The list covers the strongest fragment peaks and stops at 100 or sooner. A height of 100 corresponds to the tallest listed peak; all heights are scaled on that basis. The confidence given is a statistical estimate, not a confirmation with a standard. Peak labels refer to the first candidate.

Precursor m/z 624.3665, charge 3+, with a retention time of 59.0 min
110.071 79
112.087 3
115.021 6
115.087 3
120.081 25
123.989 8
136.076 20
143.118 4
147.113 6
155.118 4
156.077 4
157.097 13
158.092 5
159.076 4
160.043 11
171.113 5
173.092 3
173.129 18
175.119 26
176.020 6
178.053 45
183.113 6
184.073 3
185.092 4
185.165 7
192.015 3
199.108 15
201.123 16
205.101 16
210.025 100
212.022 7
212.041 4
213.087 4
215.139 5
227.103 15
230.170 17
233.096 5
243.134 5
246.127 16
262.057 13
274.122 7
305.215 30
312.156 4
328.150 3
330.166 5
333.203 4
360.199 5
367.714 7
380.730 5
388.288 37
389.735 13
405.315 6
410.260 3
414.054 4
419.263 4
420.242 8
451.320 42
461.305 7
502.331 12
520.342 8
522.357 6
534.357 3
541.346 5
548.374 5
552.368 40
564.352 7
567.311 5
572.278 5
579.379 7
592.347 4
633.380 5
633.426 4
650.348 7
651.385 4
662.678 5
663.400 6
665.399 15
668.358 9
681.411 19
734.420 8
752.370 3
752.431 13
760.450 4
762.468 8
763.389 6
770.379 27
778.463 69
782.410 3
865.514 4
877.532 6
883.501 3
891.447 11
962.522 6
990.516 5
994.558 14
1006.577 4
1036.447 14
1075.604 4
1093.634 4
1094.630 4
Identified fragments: 451.320: y1, 552.368: y2, 681.411: y3, 778.463: y4, 389.735: y4^2+, 877.532: y5, 1006.577: y6, 233.096: b2, 665.399: b3, 333.203: b3^2+, 752.431: b4, 865.514: b5, 994.558: b6, 1093.634: b7, 534.357: y2-H2O, 663.400: y3-H2O, 760.450: y4-H2O, 380.730: y4-H2O^2+, 734.420: b4-H2O, 367.714: b4-H2O^2+, 205.101: a2, 312.156: int. SIE-H2O, 328.150: int. PET, 330.166: int. SIE, 633.426: int. K(tmtpro)SI, 651.385: int. MK(tmtpro)S, 762.468: int. K(tmtpro)SIE, 305.215: tag ion, 1094.630: b7 isotope
Call: TMK(tmtpro)SIEVPETK(tmtpro)
Est. probability: 99%
PTMs: a TMTpro tag on K3 and a TMTpro tag on K11 | Chemical formula: C70[13C]14H145N15[15N]4O25S | Theoretical neutral mass: 1870.0731 Da | Error: +2.5 ppm | Order not fixed by the main ion series: T1-M2

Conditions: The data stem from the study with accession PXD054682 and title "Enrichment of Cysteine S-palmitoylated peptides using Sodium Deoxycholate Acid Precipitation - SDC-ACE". The study covers Acyrthosiphon pisum and Mus musculus. Sample conditions: material: tissue membrane protein fraction (pooled TMT mix of six tissues); tmt channels: kidney, heart, brain, liver, brown adipose tissue, white adipose tissue (2 replicates each), tissue mixture; extract: SDC-ACE enriched de-palmitoylated peptides; method: TMTpro labelling, high pH RP fractionation, Orbitrap Exploris 480, HCD; fraction: high pH fraction 04. Digest: trypsin. Fragmentation: HCD.